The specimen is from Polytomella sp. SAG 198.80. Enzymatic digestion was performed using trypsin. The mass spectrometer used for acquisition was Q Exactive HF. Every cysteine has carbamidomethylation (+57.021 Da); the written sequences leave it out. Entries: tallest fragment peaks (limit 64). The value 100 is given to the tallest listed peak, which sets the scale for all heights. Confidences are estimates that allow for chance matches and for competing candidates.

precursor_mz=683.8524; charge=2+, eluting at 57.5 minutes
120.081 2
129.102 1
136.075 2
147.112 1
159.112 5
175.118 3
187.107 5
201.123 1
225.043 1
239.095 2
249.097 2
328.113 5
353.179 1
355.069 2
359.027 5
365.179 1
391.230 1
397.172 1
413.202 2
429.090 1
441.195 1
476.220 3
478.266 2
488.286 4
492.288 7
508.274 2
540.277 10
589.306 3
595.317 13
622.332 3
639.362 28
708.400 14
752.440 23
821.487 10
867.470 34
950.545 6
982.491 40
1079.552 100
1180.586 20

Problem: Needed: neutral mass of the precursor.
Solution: 1365.690 Da, from (m/z − 1.00728) × 2.

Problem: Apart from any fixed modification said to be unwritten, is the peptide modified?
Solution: No, none to report.

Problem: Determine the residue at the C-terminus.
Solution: Arginine, symbol R.

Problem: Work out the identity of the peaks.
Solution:
ion	m/z
y1 +R	175.118
y4 +GFL	492.288
y5 +F	639.362
y6 +I	752.440
y7 +D	867.470
y8 +D	982.491
y9 +P	1079.552
y9 2+	540.277
y10 +T	1180.586
b2 +SV	187.107
y5-NH3	622.332
a2	159.112
VT internal	201.123
PDD internal	328.113
VTPD internal	413.202
PDDI internal	441.195
imm(F)	120.081

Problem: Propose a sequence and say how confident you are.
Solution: SVTPDDIFGFLR, probability 99%

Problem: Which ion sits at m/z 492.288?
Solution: m/z: 492.288 | Ion: y4 | Description: the last 4 residues (GFLR), charge 1+

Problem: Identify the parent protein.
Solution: Peroxin-3 (PPAR00522_LOCUS14309, A0A7S0V7Y1, Polytomella parva), residues 220 to 231.

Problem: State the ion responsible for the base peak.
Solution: That's y9 at m/z 1079.552, in other words the last 9 residues (PDDIFGFLR), charge 1+.